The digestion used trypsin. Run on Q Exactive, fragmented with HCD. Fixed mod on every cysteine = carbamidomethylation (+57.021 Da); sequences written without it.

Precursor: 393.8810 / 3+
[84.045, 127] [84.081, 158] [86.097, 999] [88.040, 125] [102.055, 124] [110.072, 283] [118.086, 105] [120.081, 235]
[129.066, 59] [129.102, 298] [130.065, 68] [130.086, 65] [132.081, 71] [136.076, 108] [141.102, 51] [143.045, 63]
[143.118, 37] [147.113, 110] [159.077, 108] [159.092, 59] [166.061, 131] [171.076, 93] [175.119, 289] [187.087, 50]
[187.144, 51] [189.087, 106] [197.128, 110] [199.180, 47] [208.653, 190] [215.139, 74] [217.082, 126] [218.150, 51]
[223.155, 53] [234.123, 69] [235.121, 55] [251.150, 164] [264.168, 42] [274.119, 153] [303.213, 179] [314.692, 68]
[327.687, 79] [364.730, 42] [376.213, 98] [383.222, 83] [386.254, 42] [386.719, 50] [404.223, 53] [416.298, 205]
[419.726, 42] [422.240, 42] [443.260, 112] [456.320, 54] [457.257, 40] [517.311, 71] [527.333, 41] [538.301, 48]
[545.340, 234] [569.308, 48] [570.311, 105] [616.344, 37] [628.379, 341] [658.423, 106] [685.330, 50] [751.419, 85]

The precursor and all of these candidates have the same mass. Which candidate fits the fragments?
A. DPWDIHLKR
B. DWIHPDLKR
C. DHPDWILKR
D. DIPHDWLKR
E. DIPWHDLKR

Best fit: B
Matched b and y ions stand at 4 for A, 7 for B, 4 for C, 4 for D and 4 for E.

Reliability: 98%
Fragment ions:
ion	m/z
Imm-L/I	86.097
y5	628.379
y1	175.119
Imm-H	110.072
y3	416.298
y3^2	208.653
y2	303.213
Imm-K-NH3	84.081
a2	274.119
a1	88.040
y6^2	383.222
y5^2	314.692
Imm-W	159.092